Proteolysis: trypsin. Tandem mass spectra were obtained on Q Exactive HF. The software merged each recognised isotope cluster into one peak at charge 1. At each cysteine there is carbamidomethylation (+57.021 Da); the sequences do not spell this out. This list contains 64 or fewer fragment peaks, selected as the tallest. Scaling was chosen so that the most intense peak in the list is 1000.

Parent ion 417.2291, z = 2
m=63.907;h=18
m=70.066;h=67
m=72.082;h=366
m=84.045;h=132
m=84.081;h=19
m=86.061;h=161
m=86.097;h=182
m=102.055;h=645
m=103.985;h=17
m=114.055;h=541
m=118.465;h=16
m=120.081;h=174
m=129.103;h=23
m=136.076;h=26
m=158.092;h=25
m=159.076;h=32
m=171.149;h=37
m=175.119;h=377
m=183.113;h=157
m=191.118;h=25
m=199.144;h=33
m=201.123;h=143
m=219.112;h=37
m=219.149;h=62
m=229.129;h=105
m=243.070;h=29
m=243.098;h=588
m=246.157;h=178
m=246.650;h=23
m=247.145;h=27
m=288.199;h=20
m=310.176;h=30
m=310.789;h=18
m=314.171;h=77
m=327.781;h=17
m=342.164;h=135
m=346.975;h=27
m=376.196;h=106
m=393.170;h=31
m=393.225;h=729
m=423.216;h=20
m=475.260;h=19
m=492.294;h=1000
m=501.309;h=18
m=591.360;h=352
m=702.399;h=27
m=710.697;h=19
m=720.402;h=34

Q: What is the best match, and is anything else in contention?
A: [Acetyl]-AEVVFAR 0.99

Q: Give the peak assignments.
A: 492.294 y_4; 393.225 y_3; 102.055 E immonium; 243.098 b_2; 114.055 b_1; 175.119 y_1; 72.082 V immonium; 591.360 y_5; 246.157 y_2; 120.081 F immonium; 86.061 a_1; 342.164 b_3; 84.045 E-18 immonium; 376.196 y_3-17; 229.129 y_2-17; 314.171 a_3; 219.149 internal-VF-28; 171.149 internal-VV-28; 219.112 internal-FA; 720.402 y_6; 199.144 internal-VV; 247.145 internal-VF; 702.399 y_6-18; 158.092 y_1-17; 191.118 internal-FA-28; 246.650 y_4^2; 475.260 y_4-17